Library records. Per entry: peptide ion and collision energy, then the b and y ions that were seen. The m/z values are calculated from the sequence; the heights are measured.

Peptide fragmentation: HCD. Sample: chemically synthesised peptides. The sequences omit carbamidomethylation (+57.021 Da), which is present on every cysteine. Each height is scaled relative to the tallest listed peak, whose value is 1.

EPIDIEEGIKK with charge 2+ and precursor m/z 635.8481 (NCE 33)
mz 147.113 intensity 0.298 = y1, mz 227.103 intensity 0.061 = b2, mz 275.208 intensity 0.385 = y2, mz 388.292 intensity 0.025 = y3, mz 445.313 intensity 0.234 = y4
mz 455.214 intensity 0.048 = b4, mz 466.258 intensity 0.090 = y8^2, mz 522.800 intensity 0.051 = y9^2, mz 571.327 intensity 0.177 = y10^2, mz 574.356 intensity 0.286 = y5
mz 703.398 intensity 0.772 = y6, mz 816.483 intensity 0.512 = y7, mz 883.404 intensity 0.032 = b8, mz 931.509 intensity 1.000 = y8, mz 1044.594 intensity 0.308 = y9

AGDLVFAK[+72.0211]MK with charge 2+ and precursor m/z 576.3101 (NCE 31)
mz 129.066 intensity 0.176 = b2, mz 147.113 intensity 0.126 = y1, mz 244.093 intensity 0.879 = b3, mz 278.153 intensity 0.130 = y2, mz 348.691 intensity 0.012 = y5^2
mz 357.177 intensity 0.289 = b4, mz 454.767 intensity 0.003 = y7^2, mz 456.245 intensity 0.093 = b5, mz 478.269 intensity 0.240 = y3, mz 512.281 intensity 0.014 = y8^2
mz 549.307 intensity 0.256 = y4, mz 603.314 intensity 0.016 = b6, mz 696.375 intensity 1.000 = y5, mz 795.443 intensity 0.607 = y6, mz 908.527 intensity 0.080 = y7
mz 1005.507 intensity 0.002 = b9, mz 1023.554 intensity 0.050 = y8, mz 1080.576 intensity 0.045 = y9

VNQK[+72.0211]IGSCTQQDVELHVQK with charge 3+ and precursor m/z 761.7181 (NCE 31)
mz 138.089 intensity 0.008 = y2^2, mz 147.113 intensity 0.410 = y1, mz 214.119 intensity 0.745 = b2, mz 256.153 intensity 0.042 = y4^2, mz 275.171 intensity 0.575 = y2
mz 342.177 intensity 0.929 = b3, mz 356.703 intensity 0.061 = b6^2, mz 374.240 intensity 0.695 = y3, mz 377.216 intensity 0.037 = y6^2, mz 426.751 intensity 0.021 = y7^2
mz 484.264 intensity 0.114 = y8^2, mz 511.299 intensity 0.840 = y4, mz 530.758 intensity 0.011 = b9^2, mz 542.293 intensity 1.000 = b4, mz 548.293 intensity 0.058 = y9^2
mz 612.323 intensity 0.083 = y10^2, mz 624.383 intensity 0.459 = y5, mz 655.377 intensity 0.321 = b5, mz 658.817 intensity 0.032 = b11^2, mz 662.846 intensity 0.101 = y11^2
mz 712.399 intensity 0.079 = b6, mz 716.330 intensity 0.019 = b12^2, mz 753.425 intensity 0.835 = y6, mz 765.865 intensity 0.016 = b13^2, mz 799.431 intensity 0.201 = b7
mz 814.888 intensity 0.101 = y14^2, mz 852.494 intensity 0.338 = y7, mz 886.928 intensity 0.008 = b15^2, mz 967.521 intensity 0.765 = y8, mz 1004.991 intensity 0.055 = b17^2
mz 1095.579 intensity 0.613 = y9, mz 1223.638 intensity 0.303 = y10, mz 1316.626 intensity 0.011 = b11, mz 1324.686 intensity 0.126 = y11, mz 1628.770 intensity 0.028 = y14

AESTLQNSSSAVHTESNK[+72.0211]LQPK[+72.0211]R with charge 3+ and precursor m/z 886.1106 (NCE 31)
mz 175.119 intensity 0.500 = y1, mz 201.087 intensity 1.000 = b2, mz 236.648 intensity 0.023 = y3^2, mz 288.119 intensity 0.289 = b3, mz 375.235 intensity 0.011 = y2
mz 389.167 intensity 0.164 = b4, mz 472.288 intensity 0.951 = y3, mz 502.251 intensity 0.252 = b5, mz 600.346 intensity 0.418 = y4, mz 707.334 intensity 0.020 = b14^2
mz 713.430 intensity 0.141 = y5, mz 741.389 intensity 0.139 = y11^2, mz 826.442 intensity 0.008 = y13^2, mz 869.958 intensity 0.114 = y14^2, mz 913.474 intensity 0.158 = y15^2
mz 913.547 intensity 0.087 = y6, mz 956.990 intensity 0.327 = y16^2, mz 1014.011 intensity 0.586 = y17^2, mz 1027.589 intensity 0.011 = y7, mz 1078.041 intensity 0.627 = y18^2
mz 1114.621 intensity 0.203 = y8, mz 1134.583 intensity 0.072 = y19^2, mz 1185.106 intensity 0.063 = y20^2, mz 1228.622 intensity 0.331 = y21^2, mz 1243.664 intensity 0.185 = y9
mz 1344.712 intensity 0.196 = y10, mz 1481.771 intensity 0.425 = y11, mz 1580.839 intensity 0.138 = y12, mz 1651.876 intensity 0.067 = y13

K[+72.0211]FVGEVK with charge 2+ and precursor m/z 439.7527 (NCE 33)
mz 147.113 intensity 1.000 = y1, mz 246.181 intensity 0.372 = y2, mz 266.160 intensity 0.061 = y5^2, mz 348.192 intensity 0.212 = b2, mz 375.224 intensity 0.122 = y3
mz 432.245 intensity 0.300 = y4, mz 447.260 intensity 0.095 = b3, mz 504.282 intensity 0.065 = b4, mz 531.314 intensity 0.466 = y5, mz 633.324 intensity 0.021 = b5
mz 678.382 intensity 0.326 = y6

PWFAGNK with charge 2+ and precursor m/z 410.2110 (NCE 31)
mz 147.113 intensity 0.311 = y1, mz 195.111 intensity 0.008 = y4^2, mz 261.156 intensity 0.130 = y2, mz 284.139 intensity 0.633 = b2, mz 318.177 intensity 0.249 = y3
mz 361.685 intensity 0.022 = y6^2, mz 389.214 intensity 0.377 = y4, mz 431.208 intensity 0.092 = b3, mz 502.245 intensity 0.041 = b4, mz 536.283 intensity 1.000 = y5
mz 559.266 intensity 0.044 = b5, mz 673.309 intensity 0.040 = b6, mz 722.362 intensity 0.825 = y6